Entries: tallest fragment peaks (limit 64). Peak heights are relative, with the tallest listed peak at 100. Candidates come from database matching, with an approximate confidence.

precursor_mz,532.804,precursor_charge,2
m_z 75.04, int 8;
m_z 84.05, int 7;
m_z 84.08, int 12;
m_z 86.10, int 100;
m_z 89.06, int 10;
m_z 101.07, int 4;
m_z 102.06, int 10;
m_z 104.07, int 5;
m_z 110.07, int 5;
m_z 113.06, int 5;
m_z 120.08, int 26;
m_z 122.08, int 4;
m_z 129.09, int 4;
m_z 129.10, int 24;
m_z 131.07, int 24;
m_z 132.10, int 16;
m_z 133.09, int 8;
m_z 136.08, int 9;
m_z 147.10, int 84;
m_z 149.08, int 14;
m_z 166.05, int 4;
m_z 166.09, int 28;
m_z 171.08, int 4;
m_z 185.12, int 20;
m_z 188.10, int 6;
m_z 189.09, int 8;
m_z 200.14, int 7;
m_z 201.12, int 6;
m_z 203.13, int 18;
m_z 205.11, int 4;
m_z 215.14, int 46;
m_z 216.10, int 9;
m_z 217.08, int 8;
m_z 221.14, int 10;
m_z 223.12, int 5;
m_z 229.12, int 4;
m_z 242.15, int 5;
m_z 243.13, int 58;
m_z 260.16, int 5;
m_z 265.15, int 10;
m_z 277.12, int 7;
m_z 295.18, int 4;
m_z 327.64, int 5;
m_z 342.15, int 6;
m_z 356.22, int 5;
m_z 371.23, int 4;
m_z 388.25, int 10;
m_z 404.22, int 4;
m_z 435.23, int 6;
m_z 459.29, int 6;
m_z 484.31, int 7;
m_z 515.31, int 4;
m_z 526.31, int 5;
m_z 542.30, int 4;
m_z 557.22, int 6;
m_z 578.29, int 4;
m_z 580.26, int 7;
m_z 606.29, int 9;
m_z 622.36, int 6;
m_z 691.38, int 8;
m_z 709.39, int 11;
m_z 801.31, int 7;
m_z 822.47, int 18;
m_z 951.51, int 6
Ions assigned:
- y1 +L, 132.10
- y2 +Q, 260.16
- y3 +K, 388.25
- y4 +A, 459.29
- y5 +Y, 622.36
- y6 +S, 709.39
- y7 +L, 822.47
- y8 +E, 951.51
- b2 +IE, 243.13
- b3 +L, 356.22
- y2-H2O, 242.15
- y3-NH3, 371.23
- y6-H2O, 691.38
- a2, 215.14
- LSYA internal, 435.23
- imm(E-H2O), 84.05
- imm(K-NH3), 84.08
- imm(L/I), 86.10
- imm(Q), 101.07
- imm(E), 102.06
- imm(Y), 136.08
Possible peptides: {"IELSYAKQL": "secure"}
Modified residues: none | Formula: C49H81N11O15 | Calculated mass: 1063.5914 Da | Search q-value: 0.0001 | Taxon: Homo sapiens

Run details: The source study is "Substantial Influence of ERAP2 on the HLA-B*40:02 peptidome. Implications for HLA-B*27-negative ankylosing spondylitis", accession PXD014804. The sample material stems from Homo sapiens. Sample conditions: strain: HMy2.C1R transfected with HLA-B*40:02; material: B lymphoblastoid cells; extract: HLA class I-bound peptides (W6/32 immunoaffinity, acid elution). The samples were not digested with a protease. Tandem mass spectra were obtained on Q Exactive by means of HCD fragmentation.